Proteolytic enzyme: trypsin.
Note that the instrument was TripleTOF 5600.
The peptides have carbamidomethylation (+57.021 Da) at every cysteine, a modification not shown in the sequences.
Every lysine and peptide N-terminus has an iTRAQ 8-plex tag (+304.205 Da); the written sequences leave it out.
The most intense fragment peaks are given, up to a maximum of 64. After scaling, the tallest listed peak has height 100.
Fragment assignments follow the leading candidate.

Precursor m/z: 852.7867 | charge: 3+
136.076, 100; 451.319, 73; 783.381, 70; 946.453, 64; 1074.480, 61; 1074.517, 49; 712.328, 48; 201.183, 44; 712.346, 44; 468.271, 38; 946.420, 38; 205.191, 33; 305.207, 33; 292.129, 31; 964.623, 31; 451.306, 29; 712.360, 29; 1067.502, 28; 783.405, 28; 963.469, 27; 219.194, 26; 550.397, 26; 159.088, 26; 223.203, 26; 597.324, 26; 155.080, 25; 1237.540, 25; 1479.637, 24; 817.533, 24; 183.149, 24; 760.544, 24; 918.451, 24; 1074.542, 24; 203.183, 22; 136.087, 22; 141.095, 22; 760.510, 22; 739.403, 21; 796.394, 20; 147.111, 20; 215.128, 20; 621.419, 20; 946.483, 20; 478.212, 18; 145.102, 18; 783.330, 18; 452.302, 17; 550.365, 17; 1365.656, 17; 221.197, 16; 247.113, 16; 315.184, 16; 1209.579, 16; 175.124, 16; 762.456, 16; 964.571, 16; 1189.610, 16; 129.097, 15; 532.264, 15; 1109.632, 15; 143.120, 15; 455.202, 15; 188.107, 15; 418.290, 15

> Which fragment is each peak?
451.319  y1 +K
550.397  y2 +V
760.510  y4 +PL
817.533  y5 +G
964.623  y6 +F
468.271  b1 +Y
597.324  b2 +E
712.346  b3 +D
783.381  b4 +A
946.453  b5 +Y
1074.517  b6 +Q
918.451  a5
136.076  imm Y

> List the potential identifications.
  YEDAYQYQNIFGPLVK, high

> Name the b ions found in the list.
b1, b2, b3, b4, b5 and b6.